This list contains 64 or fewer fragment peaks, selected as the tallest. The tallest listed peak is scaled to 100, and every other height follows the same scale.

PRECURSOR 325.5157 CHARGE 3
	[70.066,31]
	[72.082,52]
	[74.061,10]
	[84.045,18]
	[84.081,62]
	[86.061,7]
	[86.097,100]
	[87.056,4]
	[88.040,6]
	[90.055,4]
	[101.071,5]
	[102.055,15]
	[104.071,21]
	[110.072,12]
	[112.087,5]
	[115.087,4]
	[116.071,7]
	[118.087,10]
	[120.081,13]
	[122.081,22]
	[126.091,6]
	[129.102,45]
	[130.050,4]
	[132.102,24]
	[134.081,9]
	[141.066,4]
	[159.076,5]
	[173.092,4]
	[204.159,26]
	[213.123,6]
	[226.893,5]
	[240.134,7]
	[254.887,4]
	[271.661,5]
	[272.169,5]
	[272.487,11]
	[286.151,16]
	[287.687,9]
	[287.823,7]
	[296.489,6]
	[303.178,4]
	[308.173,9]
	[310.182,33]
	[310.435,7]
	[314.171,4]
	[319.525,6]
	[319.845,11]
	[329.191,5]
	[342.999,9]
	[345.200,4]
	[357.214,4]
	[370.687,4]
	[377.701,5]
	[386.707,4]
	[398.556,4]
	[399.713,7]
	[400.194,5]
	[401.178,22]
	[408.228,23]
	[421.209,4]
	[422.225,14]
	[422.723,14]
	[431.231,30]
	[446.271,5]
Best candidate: REDKRSAL - 90%
Molecular formula: C39H71N15O14
Theoretical neutral mass: 973.5305 Da
Mass error: -5.3 ppm
Share of listed intensity explained: 39%
Protein match: Tyrosine-protein kinase BAZ1B (BAZ1B, Q9UIG0)
Measured neutral mass: 973.525 Da
Ions assigned:
m/z 86.10: imm. L/I
m/z 84.08: imm. K-NH3
m/z 132.10: y1
m/z 401.18: b3
m/z 84.05: imm. E-H2O
m/z 286.15: b2
m/z 102.06: imm. E
m/z 422.72: b7^2+ M+1
m/z 422.23: b7^2+
m/z 319.85: p-NH3^3+
m/z 287.69: y5^2+
m/z 88.04: imm. D
m/z 112.09: imm. R-NH3
m/z 446.27: y4
m/z 377.70: b6-H2O^2+
m/z 386.71: b6^2+
m/z 345.20: y6^2+

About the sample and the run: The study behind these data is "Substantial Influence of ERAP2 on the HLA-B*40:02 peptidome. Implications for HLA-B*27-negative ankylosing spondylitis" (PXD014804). The sample was taken from Homo sapiens. Experimental condition: strain: HMy2.C1R transfected with HLA-B*40:02; material: B lymphoblastoid cells; extract: HLA class I-bound peptides (W6/32 immunoaffinity, acid elution). The peptides went into the measurement without being digested by a protease. These are HCD spectra acquired on Q Exactive.